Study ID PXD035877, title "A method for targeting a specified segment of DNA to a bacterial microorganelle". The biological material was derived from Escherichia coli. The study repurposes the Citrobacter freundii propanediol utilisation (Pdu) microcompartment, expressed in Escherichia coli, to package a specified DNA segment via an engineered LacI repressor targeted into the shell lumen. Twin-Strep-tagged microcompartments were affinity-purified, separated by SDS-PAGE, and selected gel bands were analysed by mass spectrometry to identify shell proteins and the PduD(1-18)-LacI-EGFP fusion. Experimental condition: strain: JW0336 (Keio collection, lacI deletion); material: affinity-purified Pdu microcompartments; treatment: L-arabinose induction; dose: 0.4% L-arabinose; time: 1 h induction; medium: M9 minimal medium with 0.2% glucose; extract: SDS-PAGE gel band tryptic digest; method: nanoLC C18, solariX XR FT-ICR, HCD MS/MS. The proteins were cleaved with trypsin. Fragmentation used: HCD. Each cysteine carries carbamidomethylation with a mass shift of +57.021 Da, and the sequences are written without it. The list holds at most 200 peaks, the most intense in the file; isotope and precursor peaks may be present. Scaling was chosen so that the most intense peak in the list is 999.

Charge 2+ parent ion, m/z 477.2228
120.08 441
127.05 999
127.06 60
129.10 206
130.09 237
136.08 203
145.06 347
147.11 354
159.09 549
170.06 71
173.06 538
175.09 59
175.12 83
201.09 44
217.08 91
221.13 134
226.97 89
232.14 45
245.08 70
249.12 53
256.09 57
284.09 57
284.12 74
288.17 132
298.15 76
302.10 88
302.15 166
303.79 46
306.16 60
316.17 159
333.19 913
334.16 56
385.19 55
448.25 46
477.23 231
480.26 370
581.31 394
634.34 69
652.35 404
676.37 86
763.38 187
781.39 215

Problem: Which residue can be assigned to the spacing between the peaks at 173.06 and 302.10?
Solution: The gap equals 129.04 and corresponds to glutamate (E), which has a residue mass of 129.04.

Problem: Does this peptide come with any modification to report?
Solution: Negative.

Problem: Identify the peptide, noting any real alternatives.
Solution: GDEATFWK
P(correct): 0.99
Runners-up: -

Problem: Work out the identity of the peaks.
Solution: imm(F) 120.08; y1-H2O+ 129.10; y1-NH3+ 130.09; a2+ 145.06; y1+ 147.11; imm(W) 159.09; b2+ 173.06; EA internal 201.09; DE-CO internal 217.08; TF-CO internal 221.13; DE internal 245.08; TF internal 249.12; b3-H2O+ 284.09; b3+ 302.10; FW-CO internal 306.16; y2-NH3+ 316.17; y2+ 333.19; FW internal 334.16; y3+ 480.26; y4+ 581.31; y5-H2O+ 634.34; y5+ 652.35; y6-H2O+ 763.38; y6+ 781.39

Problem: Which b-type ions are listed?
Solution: b2 and b3.